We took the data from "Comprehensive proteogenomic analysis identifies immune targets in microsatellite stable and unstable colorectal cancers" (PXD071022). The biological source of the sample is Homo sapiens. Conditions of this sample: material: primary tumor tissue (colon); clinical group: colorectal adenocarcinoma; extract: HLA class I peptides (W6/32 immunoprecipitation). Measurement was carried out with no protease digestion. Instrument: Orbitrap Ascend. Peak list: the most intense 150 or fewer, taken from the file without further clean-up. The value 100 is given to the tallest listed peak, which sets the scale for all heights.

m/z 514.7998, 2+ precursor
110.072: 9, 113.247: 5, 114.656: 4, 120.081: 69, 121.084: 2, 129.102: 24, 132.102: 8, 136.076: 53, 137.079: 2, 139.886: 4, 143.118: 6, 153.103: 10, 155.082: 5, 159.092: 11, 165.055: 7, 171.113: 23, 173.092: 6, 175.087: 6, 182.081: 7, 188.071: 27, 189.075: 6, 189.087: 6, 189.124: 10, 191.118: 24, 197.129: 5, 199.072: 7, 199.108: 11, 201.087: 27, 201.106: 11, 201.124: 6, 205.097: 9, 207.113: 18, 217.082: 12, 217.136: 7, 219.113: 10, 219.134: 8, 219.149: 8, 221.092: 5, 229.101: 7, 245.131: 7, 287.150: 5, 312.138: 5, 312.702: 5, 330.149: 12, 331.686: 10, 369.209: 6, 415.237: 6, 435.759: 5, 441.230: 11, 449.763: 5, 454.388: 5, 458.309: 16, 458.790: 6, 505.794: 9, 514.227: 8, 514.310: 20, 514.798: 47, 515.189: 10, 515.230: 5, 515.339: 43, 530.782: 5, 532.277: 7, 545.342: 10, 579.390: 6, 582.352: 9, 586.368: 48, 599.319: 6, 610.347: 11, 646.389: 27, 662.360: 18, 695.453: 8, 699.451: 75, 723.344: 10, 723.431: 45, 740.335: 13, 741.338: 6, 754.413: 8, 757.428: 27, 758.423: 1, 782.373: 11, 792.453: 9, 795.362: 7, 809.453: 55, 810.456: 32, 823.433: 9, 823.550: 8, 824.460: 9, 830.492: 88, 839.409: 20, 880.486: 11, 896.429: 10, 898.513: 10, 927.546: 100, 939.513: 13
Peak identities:
458.309  y4
586.368  y5
699.451  y6
830.492  y7
927.546  y8
199.108  b2
330.149  b3
312.138  b3-H2O
171.113  a2
505.794  prec-H2O++
514.798  prec++
Best hit: TPMLQVIRA
Confidence: near certain
Alternative assignments: none close
Modified residues: none
Formula: C45H81N13O12S
Calculated mass: 1027.5848 Da
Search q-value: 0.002
Species: Homo sapiens
Order not fixed by the main ion series: V6-A9